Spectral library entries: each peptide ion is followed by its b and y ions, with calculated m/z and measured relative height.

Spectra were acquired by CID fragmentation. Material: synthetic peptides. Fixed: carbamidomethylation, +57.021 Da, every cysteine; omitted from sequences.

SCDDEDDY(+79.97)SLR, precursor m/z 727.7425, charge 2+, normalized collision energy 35
248.07 | 0.170 "b2"
288.20 | 0.030 "y2"
363.10 | 0.100 "b3"
367.15 | 0.020 "y5++"
375.24 | 0.270 "y3"
478.12 | 0.220 "b4"
489.18 | 0.170 "y7++"
546.70 | 0.030 "y8++"
604.21 | 0.060 "y9++"
607.17 | 0.290 "b5"
618.26 | 0.400 "y4"
684.23 | 0.300 "y10++"
733.29 | 0.090 "y5"
837.22 | 0.130 "b7"
848.32 | 1.000 "y6"
977.36 | 0.280 "y7"
1080.25 | 0.110 "b8"
1092.39 | 0.490 "y8"
1167.28 | 0.040 "b9"
1207.42 | 0.990 "y9"
1280.37 | 0.050 "b10"

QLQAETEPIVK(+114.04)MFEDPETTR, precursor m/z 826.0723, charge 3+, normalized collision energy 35
242.15 | 0.020 "b2"
276.17 | 0.020 "y2"
302.16 | 0.020 "y5++"
370.21 | 0.070 "b3"
377.21 | 0.070 "y3"
424.19 | 0.230 "y7++"
441.25 | 0.040 "b4"
497.73 | 0.040 "y8++"
506.26 | 0.030 "y4"
563.25 | 0.040 "y9++"
570.29 | 0.050 "b5"
603.31 | 1.000 "y5"
671.34 | 0.060 "b6"
676.36 | 0.060 "b11++"
684.32 | 0.350 "y10++"
718.34 | 0.450 "y6"
733.85 | 0.420 "y11++"
741.88 | 0.070 "b12++"
790.39 | 0.090 "y12++"
800.38 | 0.140 "b7"
838.92 | 0.540 "y13++"
847.38 | 0.440 "y7"
879.94 | 0.030 "b14++"
897.43 | 0.040 "b8"
903.44 | 0.310 "y14++"
937.45 | 0.110 "b15++"
953.96 | 0.520 "y15++"
985.98 | 0.020 "b16++"
994.45 | 0.560 "y8"
1010.52 | 0.210 "b9"
1018.49 | 0.640 "y16++"
1050.50 | 0.030 "b17++"
1054.00 | 0.920 "y17++"
1101.03 | 0.050 "b18++"
1109.58 | 0.540 "b10"
1118.03 | 0.460 "y18++"
1125.49 | 0.370 "y9"
1151.55 | 0.030 "b19++"
1174.58 | 0.050 "y19++"
1351.72 | 0.020 "b11"
1367.63 | 0.070 "y10"
1466.69 | 0.020 "y11"
1676.83 | 0.010 "y13"

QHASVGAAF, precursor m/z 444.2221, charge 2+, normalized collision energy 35
166.09 | 0.580 "y1"
237.12 | 0.340 "y2"
308.16 | 0.020 "y3"
326.16 | 0.030 "b7++"
337.16 | 0.030 "b3"
361.68 | 0.520 "b8++"
365.18 | 0.070 "y4"
424.19 | 0.030 "b4"
464.25 | 0.030 "y5"
523.26 | 0.070 "b5"
551.28 | 0.020 "y6"
580.28 | 0.040 "b6"
622.32 | 0.010 "y7"
651.32 | 0.470 "b7"
722.36 | 1.000 "b8"

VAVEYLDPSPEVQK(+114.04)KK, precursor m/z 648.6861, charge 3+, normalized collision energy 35
270.18 | 0.060 "b3"
399.22 | 0.080 "b4"
485.79 | 0.030 "y7++"
517.35 | 0.020 "y3"
529.30 | 0.010 "y8++"
562.29 | 0.090 "b5"
577.83 | 0.570 "y9++"
635.34 | 0.280 "y10++"
675.37 | 0.060 "b6"
691.89 | 0.440 "y11++"
773.42 | 0.750 "y12++"
790.40 | 0.090 "b7"
837.94 | 1.000 "y13++"
887.45 | 0.400 "b8"
922.99 | 0.130 "y15++"
1154.65 | 0.020 "y9"

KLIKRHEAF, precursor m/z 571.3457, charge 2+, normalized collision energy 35
237.12 | 0.020 "y2"
242.19 | 0.040 "b2"
320.24 | 0.060 "b5++"
355.27 | 0.070 "b3"
388.77 | 0.040 "b6++"
394.21 | 0.040 "y6++"
450.76 | 0.170 "y7++"
453.29 | 0.300 "b7++"
483.37 | 0.110 "b4"
488.81 | 1.000 "b8++"
503.22 | 0.140 "y4"
507.30 | 0.660 "y8++"
639.47 | 0.060 "b5"
659.33 | 0.250 "y5"
776.53 | 0.020 "b6"
787.42 | 0.260 "y6"
900.51 | 0.180 "y7"
905.57 | 0.010 "b7"
976.61 | 0.030 "b8"
1013.59 | 0.140 "y8"

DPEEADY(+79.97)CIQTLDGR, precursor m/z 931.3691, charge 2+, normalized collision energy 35
342.13 | 0.100 "b3"
347.17 | 0.240 "y3"
460.25 | 0.160 "y4"
471.17 | 0.200 "b4"
481.74 | 0.070 "y8++"
542.21 | 0.220 "b5"
561.30 | 0.670 "y5"
603.25 | 0.030 "y9++"
657.24 | 0.100 "b6"
660.77 | 0.620 "y10++"
689.36 | 0.630 "y6"
696.29 | 0.030 "y11++"
760.81 | 0.140 "y12++"
802.44 | 0.170 "y7"
825.33 | 0.210 "y13++"
873.86 | 0.430 "y14++"
900.27 | 1.000 "b7"
962.47 | 0.390 "y8"
1060.30 | 0.180 "b8"
1173.38 | 0.500 "b9"
1205.50 | 0.400 "y9"
1301.44 | 0.420 "b10"
1320.53 | 0.490 "y10"
1391.57 | 0.600 "y11"
1402.49 | 0.160 "b11"
1515.57 | 0.300 "b12"
1520.61 | 0.100 "y12"
1630.60 | 0.240 "b13"
1649.65 | 0.020 "y13"
1687.62 | 0.050 "b14"

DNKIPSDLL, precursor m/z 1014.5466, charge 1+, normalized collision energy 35
358.17 | 0.080 "b3"
471.26 | 0.430 "b4"
544.30 | 1.000 "y5"
568.31 | 0.010 "b5"
655.34 | 0.050 "b6"
657.38 | 0.180 "y6"
770.37 | 0.230 "b7"
785.48 | 0.090 "y7"
883.45 | 0.340 "b8"
899.52 | 0.590 "y8"

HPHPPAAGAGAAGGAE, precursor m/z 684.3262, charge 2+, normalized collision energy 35
235.12 | 0.160 "b2"
276.12 | 0.010 "y3"
333.14 | 0.030 "y4"
372.18 | 0.040 "b3"
404.18 | 0.050 "y5"
447.22 | 0.040 "b10++"
469.23 | 0.020 "b4"
475.21 | 0.010 "y6"
482.74 | 0.110 "b11++"
518.26 | 0.150 "b12++"
532.24 | 0.040 "y7"
546.77 | 0.190 "b13++"
566.28 | 0.040 "b5"
567.27 | 0.030 "y14++"
575.28 | 0.440 "b14++"
603.27 | 0.020 "y8"
610.80 | 1.000 "b15++"
615.80 | 0.240 "y15++"
637.32 | 0.020 "b6"
660.29 | 0.040 "y9"
708.36 | 0.030 "b7"
731.33 | 0.040 "y10"
765.38 | 0.010 "b8"
836.42 | 0.050 "b9"
893.44 | 0.030 "b10"
899.42 | 0.020 "y12"
964.47 | 0.090 "b11"
996.47 | 0.230 "y13"
1035.51 | 0.100 "b12"
1092.53 | 0.020 "b13"
1133.53 | 0.260 "y14"
1149.55 | 0.010 "b14"
1230.59 | 0.030 "y15"